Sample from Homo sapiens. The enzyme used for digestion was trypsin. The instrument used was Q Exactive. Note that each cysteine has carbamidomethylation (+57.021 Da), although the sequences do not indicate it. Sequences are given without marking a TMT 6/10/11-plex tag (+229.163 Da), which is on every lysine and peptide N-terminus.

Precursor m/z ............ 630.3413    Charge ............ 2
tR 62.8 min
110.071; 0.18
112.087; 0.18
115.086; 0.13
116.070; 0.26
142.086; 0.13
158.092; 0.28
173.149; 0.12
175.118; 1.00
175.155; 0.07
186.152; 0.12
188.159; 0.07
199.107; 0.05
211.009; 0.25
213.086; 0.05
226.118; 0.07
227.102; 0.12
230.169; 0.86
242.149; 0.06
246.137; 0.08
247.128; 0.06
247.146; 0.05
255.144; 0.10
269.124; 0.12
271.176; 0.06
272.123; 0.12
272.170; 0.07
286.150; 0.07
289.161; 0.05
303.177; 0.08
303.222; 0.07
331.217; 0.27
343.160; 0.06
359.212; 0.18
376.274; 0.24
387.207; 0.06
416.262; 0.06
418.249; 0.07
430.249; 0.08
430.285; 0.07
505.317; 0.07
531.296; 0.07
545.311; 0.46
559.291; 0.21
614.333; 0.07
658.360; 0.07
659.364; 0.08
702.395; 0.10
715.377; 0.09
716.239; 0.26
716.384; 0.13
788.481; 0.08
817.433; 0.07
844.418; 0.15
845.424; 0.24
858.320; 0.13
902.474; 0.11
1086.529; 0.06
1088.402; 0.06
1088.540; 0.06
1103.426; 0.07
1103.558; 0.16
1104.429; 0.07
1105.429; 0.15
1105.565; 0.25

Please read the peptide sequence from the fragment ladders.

The precursor's neutral mass is 1258.668 Da, given m/z 630.3413 and charge 2+.

For the y series, read from the C-terminus and start from water plus a proton (19.018):
y1 175.118: +156.100 = R
y2 303.177: +128.059 = Q
y3 416.262: +113.085 = L/I
How far from the last y ion to MH+? 843.41 = a stretch that the mass alone does not identify

b series read N-terminus first; origin at a proton (1.007):
b1 359.212: +358.205 = E with the terminal +229.16
b2 430.249: +71.037 = A
b3 559.291: +129.042 = E
b4 658.360: +99.069 = V
b5 715.377: +57.017 = G
b6 844.418: +129.041 = E
Last b -> MH+ - H2O (whole peptide): 397.25 = a stretch that the mass alone does not identify

EAEVGELQR matches; calculated mass 1258.672 Da. Telling L from I takes more than these masses.

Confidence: almost certain, 99%
Annotated peaks:
ion	m/z
imm R-NH3	112.09
y1-NH3	158.09
y1	175.12
cleaved tag	230.17
y2-NH3	286.15
y2	303.18
a1	331.22
b1	359.21
y3	416.26
b2	430.25
a3	531.30
b3	559.29
b4	658.36
b5	715.38
b6	844.42